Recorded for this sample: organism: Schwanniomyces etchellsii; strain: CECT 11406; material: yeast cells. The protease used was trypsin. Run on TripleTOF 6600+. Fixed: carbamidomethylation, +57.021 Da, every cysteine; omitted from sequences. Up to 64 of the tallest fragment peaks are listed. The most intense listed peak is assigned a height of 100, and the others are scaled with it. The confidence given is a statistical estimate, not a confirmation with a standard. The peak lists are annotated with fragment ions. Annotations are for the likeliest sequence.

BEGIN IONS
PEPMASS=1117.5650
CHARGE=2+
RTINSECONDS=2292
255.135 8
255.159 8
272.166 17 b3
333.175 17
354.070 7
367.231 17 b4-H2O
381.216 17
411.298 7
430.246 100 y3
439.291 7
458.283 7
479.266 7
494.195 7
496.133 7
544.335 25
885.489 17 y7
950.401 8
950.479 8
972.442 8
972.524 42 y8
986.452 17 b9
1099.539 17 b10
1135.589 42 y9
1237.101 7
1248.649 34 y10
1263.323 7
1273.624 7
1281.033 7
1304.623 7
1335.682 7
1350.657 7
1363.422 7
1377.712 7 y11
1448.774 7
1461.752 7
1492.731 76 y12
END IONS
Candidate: GLTLEEVDELYSQDVLPWK - very likely
Modified residues: none | Molecular formula: C102H156N22O34 | Monoisotopic mass: 2233.1154 Da | Share of listed intensity explained: 63% | Bonds covered: 8 of 18 | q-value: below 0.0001 | Order taken from the database: G1-T3, L4-V7, Q13-L16, P17-K19